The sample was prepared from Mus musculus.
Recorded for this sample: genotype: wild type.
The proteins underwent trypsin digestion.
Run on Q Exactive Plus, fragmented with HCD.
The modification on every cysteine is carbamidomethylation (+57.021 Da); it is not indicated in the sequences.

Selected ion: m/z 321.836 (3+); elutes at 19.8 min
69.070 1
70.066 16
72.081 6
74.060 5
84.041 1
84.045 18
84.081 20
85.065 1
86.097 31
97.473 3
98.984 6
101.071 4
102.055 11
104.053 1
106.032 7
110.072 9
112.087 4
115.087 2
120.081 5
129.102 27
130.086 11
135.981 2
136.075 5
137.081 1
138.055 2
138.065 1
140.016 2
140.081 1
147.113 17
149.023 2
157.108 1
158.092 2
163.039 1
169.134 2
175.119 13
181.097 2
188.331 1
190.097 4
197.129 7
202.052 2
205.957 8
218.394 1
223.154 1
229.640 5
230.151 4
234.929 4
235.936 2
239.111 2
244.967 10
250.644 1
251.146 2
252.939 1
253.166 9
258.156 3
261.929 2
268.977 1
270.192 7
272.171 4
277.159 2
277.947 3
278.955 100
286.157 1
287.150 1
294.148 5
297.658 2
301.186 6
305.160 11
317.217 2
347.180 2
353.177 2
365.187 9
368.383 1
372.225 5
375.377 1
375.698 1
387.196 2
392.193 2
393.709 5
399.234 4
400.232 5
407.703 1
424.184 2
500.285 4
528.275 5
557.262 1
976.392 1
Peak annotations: {"y1^2": 74.060, "E-H2O immonium": 84.045, "K-NH3 immonium": 84.081, "L/I immonium": 86.097, "E immonium": 102.055, "M immonium": 104.053, "R-NH3 immonium": 112.087, "y1-H2O": 129.102, "y1-NH3": 130.086, "y1": 147.113, "y2-CH4SO": 230.151, "b2-NH3": 253.166, "b2": 270.192, "y2": 294.148, "y3-CH4SO": 301.186, "y3": 365.187, "y4-CH4SO": 372.225, "b3": 399.234, "a4": 500.285, "b4": 528.275}
Peptide: LREEAAM[Oxidation]K, 0.99
Mods: oxidation on M7; Molecular formula: C39H70N12O14S; Theoretical neutral mass: 962.4855 Da; Matched intensity: 40%; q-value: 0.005; Protein match: Protein FAM162A (Fam162a, Q9D6U8); Observed mass: 962.486 Da; Order taken from the database: L1-R2